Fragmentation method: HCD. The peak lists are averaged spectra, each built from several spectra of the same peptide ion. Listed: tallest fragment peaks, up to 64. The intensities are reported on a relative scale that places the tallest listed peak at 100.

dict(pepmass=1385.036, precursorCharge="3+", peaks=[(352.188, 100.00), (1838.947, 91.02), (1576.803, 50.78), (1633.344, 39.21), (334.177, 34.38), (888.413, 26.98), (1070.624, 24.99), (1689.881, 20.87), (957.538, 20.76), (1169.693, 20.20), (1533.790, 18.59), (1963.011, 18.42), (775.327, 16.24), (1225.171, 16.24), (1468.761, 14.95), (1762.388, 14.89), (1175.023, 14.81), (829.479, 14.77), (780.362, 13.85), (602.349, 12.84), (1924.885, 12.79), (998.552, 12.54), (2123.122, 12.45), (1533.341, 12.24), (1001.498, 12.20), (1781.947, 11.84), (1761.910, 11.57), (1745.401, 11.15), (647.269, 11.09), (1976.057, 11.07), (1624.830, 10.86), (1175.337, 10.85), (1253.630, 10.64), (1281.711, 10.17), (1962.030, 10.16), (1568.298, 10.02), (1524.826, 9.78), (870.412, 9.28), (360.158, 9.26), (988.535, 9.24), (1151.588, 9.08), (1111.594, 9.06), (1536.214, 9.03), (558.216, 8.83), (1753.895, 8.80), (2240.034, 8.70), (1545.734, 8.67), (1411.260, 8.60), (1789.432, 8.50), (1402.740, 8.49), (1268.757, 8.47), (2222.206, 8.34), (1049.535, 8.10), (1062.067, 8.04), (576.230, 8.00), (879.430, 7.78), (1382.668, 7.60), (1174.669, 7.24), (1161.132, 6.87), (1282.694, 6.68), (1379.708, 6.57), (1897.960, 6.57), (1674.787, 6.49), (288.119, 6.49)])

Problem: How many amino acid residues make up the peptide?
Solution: The peptide has 37 residues.

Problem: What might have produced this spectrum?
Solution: MVESEAQLLSEDQMLGAVVFGHEQQQVVIQNINELVK
Confidence: very high

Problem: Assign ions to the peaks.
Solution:
288.119,internal SEA
360.158,b3
558.216,b5-H2O
576.230,b5
602.349,y5
647.269,b6
775.327,b7
829.479,y7
870.412,b8-H2O
888.413,b8
957.538,y8
988.535,y17^2
1001.498,b9
1062.067,y18^2
1070.624,y9
1111.594,y19^2
1161.132,y20^2
1169.693,y10
1225.171,y22^2
1268.757,y11
1281.711,y23^2
1402.740,y25-NH3^2
1411.260,y25^2
1468.761,y26^2
1568.298,y28-NH3^2
1576.803,y28^2
1624.830,y29-NH3^2
1633.344,y29^2
1689.881,y30^2
1745.401,y31-NH3^2
1753.895,y31^2
1781.947,y15
1789.432,y32^2
1897.960,b34^2
1962.030,y35^2
1976.057,y17
2123.122,y18
2222.206,y19

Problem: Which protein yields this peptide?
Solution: Polyribonucleotide nucleotidyltransferase (pnp, P05055), residues 188 to 224.